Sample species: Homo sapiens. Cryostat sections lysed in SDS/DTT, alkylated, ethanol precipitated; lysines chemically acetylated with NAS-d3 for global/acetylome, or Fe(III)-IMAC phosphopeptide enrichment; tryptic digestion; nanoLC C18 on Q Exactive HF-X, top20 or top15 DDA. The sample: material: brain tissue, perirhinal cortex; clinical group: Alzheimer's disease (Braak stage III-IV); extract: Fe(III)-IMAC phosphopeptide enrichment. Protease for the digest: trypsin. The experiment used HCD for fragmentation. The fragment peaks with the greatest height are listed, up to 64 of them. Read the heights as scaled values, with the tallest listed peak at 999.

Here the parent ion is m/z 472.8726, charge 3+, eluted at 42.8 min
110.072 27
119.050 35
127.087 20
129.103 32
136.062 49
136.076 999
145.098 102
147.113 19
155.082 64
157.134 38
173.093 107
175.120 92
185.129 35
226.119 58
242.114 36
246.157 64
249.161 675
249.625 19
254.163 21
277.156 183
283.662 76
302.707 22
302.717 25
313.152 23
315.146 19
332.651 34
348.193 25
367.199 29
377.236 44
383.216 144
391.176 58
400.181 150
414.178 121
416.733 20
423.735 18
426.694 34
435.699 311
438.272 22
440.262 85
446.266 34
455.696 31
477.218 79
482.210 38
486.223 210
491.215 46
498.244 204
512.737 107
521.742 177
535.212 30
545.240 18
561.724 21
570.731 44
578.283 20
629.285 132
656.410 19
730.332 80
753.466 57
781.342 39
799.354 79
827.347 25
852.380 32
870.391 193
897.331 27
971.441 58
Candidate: YLATAS[Phospho]TMDHAR (99%)
Elemental formula: C56H90N17O22PS
Bond coverage: 9 of 11
Source protein: Myelin basic protein (MBP, P02686)
Protein positions: 148-159
Protein's organism: Homo sapiens
Precursor neutral mass: 1415.596 Da
Stretches of unproven order: Y1-L2, T4-A5
Annotation: 110.072 is imm. H; 136.076 is imm. Y; 145.098 is internal AT-CO; 155.082 is internal AT-H2O; 157.134 is internal LA-CO; 173.093 is internal AT; 175.120 is y1; 185.129 is internal LA; 246.157 is y2; 249.161 is a2; 249.625 is y4 2+; 277.156 is b2; 315.146 is y5 2+; 348.193 is b3; 383.216 is y3; 400.181 is y7-H3PO4 2+; 435.699 is y8-H3PO4 2+; 486.223 is y9-H3PO4 2+; 498.244 is y4; 521.742 is y10-H3PO4 2+; 535.212 is y9 2+; 561.724 is y10-H2O 2+; 570.731 is y10 2+; 578.283 is y11-H3PO4 2+; 629.285 is y5; 730.332 is y6; 799.354 is y7-H3PO4; 870.391 is y8-H3PO4; 897.331 is y7; 971.441 is y9-H3PO4